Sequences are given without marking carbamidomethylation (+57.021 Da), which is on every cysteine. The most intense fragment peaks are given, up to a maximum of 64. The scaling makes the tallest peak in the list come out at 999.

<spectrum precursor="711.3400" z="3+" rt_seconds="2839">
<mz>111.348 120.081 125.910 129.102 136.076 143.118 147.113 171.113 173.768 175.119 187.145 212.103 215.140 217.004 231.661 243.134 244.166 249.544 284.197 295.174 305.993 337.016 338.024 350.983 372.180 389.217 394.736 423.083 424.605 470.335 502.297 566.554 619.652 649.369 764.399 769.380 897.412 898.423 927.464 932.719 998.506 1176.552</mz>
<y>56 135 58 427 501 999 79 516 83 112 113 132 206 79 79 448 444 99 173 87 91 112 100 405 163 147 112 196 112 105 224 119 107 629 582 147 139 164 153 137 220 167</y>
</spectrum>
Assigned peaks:
147.113: y1
389.217: y3
502.297: y4
649.369: y5
764.399: y6
927.464: y7
171.113: b2
284.197: b3
129.102: y1-H2O
143.118: a2
215.140: LE-CO internal
243.134: LE internal
372.180: LEE internal
120.081: immonium F
136.076: immonium Y
Peptide: GILEEYEKENYN(+0.98)FLNQK - 90%
PTMs: deamidation on N12
Calculated mass: 2131.0110 Da
Mass error: -6.0 ppm
Share of listed intensity explained: 59%
Source protein: Regulator of G-protein signaling 9 (RGS9, O75916)
Residues the ladder does not order: G1-I2, E4-N10, N15-Q16

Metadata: Sampled organism(s): Homo sapiens. The digesting enzyme was trypsin. Fragmentation technique: HCD.